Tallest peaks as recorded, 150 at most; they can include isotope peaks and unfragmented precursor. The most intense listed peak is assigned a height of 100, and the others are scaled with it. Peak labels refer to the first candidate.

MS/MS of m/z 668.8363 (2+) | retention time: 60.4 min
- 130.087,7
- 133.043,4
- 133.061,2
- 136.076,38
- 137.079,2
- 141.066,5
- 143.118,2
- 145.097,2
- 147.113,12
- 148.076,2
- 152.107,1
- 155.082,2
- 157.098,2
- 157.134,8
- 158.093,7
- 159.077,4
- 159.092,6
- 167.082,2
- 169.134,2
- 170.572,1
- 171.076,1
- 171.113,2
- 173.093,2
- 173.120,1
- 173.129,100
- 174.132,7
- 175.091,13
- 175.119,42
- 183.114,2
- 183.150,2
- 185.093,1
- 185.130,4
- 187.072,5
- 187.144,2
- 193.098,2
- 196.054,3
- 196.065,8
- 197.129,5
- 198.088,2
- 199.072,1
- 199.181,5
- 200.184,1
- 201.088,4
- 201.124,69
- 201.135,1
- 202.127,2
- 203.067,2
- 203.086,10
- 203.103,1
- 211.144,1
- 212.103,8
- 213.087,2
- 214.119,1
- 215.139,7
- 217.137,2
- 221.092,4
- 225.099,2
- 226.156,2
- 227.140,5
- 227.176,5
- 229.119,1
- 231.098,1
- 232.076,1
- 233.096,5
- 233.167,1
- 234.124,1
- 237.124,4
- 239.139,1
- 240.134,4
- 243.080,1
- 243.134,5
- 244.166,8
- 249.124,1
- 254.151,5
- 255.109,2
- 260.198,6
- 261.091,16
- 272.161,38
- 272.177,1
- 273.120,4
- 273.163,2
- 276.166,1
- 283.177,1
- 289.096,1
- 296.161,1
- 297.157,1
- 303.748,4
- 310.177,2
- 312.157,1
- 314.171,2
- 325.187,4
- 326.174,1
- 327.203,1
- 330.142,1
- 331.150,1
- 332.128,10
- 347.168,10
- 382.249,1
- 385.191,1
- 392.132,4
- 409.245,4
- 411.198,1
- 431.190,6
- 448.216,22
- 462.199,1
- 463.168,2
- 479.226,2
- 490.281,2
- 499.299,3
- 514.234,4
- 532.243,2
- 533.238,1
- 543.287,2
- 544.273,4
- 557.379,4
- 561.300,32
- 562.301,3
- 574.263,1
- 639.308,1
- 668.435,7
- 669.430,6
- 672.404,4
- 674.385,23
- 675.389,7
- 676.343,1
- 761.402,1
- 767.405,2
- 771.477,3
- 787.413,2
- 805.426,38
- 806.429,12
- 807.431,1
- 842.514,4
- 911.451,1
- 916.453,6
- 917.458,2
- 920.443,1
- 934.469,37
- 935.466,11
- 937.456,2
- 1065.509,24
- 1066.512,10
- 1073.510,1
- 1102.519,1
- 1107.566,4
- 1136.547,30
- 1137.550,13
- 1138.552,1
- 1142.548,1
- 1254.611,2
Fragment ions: 175.119 is y1+ +R | 347.168 is y3+ +GD | 448.216 is y4+ +T | 561.300 is y5+ +L | 674.385 is y6+ +I | 805.426 is y7+ +M | 934.469 is y8+ +E | 1065.509 is y9+ +M | 1136.547 is y10+ +A | 201.124 is b2+ +SL | 272.161 is b3+ +A | 532.243 is b5+ +ME | 158.093 is y1-NH3+ | 273.120 is y2-NH3+ | 330.142 is y3-NH3+ | 431.190 is y4-NH3+ | 543.287 is y5-H2O+ | 544.273 is y5-NH3+ | 787.413 is y7-H2O+ | 916.453 is y8-H2O+ | 183.114 is b2-H2O+ | 254.151 is b3-H2O+ | 385.191 is b4-H2O+ | 514.234 is b5-H2O+ | 173.129 is a2+ | 244.166 is a3+ | 141.066 is int(TG-H2O) | 157.134 is int(LA-CO) | 159.077 is int(TG) | 175.091 is int(AM-CO) | 185.130 is int(LA) | 187.144 is int(LT-CO) | 197.129 is int(LT-H2O) | 199.181 is int(IL-CO) | 203.086 is int(AM) | 215.139 is int(LT) | 227.176 is int(IL) | 233.096 is int(ME-CO) | 243.080 is int(ME-H2O) | 261.091 is int(ME) | 332.128 is int(AME) | 392.132 is int(MEM) | 463.168 is int(AMEM) | 174.132 is a2+ M+1 | 200.184 is int(IL-CO) M+1 | 202.127 is b2+ M+1 | 273.163 is b3+ M+1 | 562.301 is y5+ M+1 | 675.389 is y6+ M+1 | 806.429 is y7+ M+1 | 807.431 is y7+ M+2 | 917.458 is y8-H2O+ M+1 | 935.466 is y8+ M+1 | 1066.512 is y9+ M+1 | 1137.550 is y10+ M+1 | 1138.552 is y10+ M+2
Top candidate: SLAMEMILTGDR (99%)
Mods: none; Formula: C55H97N15O19S2; Calculated mass: 1335.6527 Da; Precursor error: +4.0 ppm; Backbone bonds with an ion: 9 of 11; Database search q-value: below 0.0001; From protein: Enoyl-CoA hydratase, mitochondrial (ECHS1, A0A9L0TSX4); Position in protein: 186-197; Protein's organism: Equus caballus; Neutral mass: 1335.658 Da; Stretches of unproven order: S1-L2, G10-D11

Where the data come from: Sample origin: Equus caballus. Conditions of this sample: material: dental pulp of cheek tooth; extract: guanidine hydrochloride extract. Proteins were cut into peptides with trypsin. Note that the instrument was Q Exactive HF.